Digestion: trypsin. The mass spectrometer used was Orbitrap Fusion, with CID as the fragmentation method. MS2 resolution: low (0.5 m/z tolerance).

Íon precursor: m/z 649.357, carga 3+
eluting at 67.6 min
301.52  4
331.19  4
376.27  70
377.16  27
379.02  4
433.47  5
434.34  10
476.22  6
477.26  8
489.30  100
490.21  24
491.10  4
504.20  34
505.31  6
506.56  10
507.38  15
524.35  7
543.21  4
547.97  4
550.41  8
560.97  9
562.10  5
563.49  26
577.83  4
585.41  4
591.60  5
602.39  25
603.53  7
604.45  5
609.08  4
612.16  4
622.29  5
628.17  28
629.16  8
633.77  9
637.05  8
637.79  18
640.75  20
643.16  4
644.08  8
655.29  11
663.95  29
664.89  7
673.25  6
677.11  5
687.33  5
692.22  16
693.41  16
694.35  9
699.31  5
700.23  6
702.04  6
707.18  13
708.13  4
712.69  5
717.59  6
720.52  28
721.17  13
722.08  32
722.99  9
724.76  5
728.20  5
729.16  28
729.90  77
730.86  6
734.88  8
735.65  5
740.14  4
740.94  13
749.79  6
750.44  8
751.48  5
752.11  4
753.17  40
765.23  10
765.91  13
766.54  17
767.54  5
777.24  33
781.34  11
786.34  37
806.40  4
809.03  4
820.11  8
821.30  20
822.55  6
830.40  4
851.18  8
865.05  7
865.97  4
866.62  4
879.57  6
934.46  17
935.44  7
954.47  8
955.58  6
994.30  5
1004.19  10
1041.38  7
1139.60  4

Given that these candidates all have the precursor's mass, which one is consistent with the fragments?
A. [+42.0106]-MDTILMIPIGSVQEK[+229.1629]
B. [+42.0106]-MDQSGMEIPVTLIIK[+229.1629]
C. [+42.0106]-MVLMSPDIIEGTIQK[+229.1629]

The answer is B, [+42.0106]-MDQSGMEIPVTLIIK[+229.1629]. Looking at matched b and y ions, we get 4 for A, 15 for B and 4 for C.

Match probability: 99%
Annotation: 489.30 y2; 376.27 y1; 786.34 b14++; 504.20 b4; 722.08 y11++; 663.95 b12-H2O++; 720.52 b13-H2O++; 628.17 y9++; 563.49 y8++; 602.39 y3; 490.21 y2 isotope; 821.30 b7; 934.46 b8; 693.41 y10++; 692.22 b6; 765.91 y12++; 603.53 y3 isotope; 935.44 b8 isotope; 505.31 b4 isotope; 543.21 b5-H2O; 585.41 y3-NH3